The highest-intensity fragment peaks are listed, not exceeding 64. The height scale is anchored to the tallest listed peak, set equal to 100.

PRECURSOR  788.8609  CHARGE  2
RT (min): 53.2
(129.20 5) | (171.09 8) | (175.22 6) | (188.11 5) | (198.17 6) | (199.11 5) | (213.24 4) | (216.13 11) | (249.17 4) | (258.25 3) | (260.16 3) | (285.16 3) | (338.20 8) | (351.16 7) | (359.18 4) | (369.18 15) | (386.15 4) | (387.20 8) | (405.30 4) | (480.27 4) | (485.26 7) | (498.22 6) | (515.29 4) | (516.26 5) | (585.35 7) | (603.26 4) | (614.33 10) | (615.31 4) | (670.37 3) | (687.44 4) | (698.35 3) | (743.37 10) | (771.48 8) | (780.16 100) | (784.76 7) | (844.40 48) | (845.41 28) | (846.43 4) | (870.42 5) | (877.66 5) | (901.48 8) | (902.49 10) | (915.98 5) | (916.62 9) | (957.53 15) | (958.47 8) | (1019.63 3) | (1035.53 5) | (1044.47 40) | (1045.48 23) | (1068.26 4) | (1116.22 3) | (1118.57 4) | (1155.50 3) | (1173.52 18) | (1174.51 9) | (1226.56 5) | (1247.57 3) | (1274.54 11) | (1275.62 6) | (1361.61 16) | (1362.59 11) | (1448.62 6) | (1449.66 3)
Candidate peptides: {"QSSTESITEEFYR": 0.99}
Chemical formula: C67H101N17O27; Calculated monoisotopic mass: 1575.7053 Da; Error: +1.2 ppm; Intensity explained: 71%; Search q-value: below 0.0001; Organism: Mus musculus; Neutral mass: 1575.707 Da
What each peak is:
(129.20 5) "unknown" | (171.09 8) "unknown" | (175.22 6) "y1" | (188.11 5) "a2" | (198.17 6) "b2-H2O" | (199.11 5) "unknown" | (213.24 4) "unknown" | (216.13 11) "b2" | (249.17 4) "unknown" | (258.25 3) "unknown" | (260.16 3) "unknown" | (285.16 3) "b3-H2O" | (338.20 8) "y2" | (351.16 7) "unknown" | (359.18 4) "unknown" | (369.18 15) "unknown" | (386.15 4) "b4-H2O" | (387.20 8) "b4-NH3" | (405.30 4) "unknown" | (480.27 4) "unknown" | (485.26 7) "y3" | (498.22 6) "unknown" | (515.29 4) "b5-H2O" | (516.26 5) "b5-NH3" | (585.35 7) "unknown" | (603.26 4) "b6-NH3" | (614.33 10) "y4" | (615.31 4) "y4 isotope" | (670.37 3) "unknown" | (687.44 4) "unknown" | (698.35 3) "unknown" | (743.37 10) "y5" | (771.48 8) "unknown" | (780.16 100) "precursor-H2O 2+" | (784.76 7) "unknown" | (844.40 48) "y6" | (845.41 28) "y6 isotope" | (846.43 4) "unknown" | (870.42 5) "unknown" | (877.66 5) "unknown" | (901.48 8) "unknown" | (902.49 10) "unknown" | (915.98 5) "unknown" | (916.62 9) "unknown" | (957.53 15) "y7" | (958.47 8) "y7 isotope" | (1019.63 3) "unknown" | (1035.53 5) "unknown" | (1044.47 40) "y8" | (1045.48 23) "y8 isotope" | (1068.26 4) "unknown" | (1116.22 3) "unknown" | (1118.57 4) "unknown" | (1155.50 3) "y9-H2O" | (1173.52 18) "y9" | (1174.51 9) "y9 isotope" | (1226.56 5) "unknown" | (1247.57 3) "unknown" | (1274.54 11) "y10" | (1275.62 6) "y10 isotope" | (1361.61 16) "y11" | (1362.59 11) "y11 isotope" | (1448.62 6) "y12" | (1449.66 3) "y12 isotope"

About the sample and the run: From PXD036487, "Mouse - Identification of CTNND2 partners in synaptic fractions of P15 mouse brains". The analysed material came from Mus musculus. The sample: strain: Swiss; material: brain synaptic membrane fraction; time: postnatal day 15. enzyme=trypsin. Which instrument and fragmentation? Orbitrap Fusion and HCD. Fragments were measured at unit resolution, so match them within 0.5 m/z.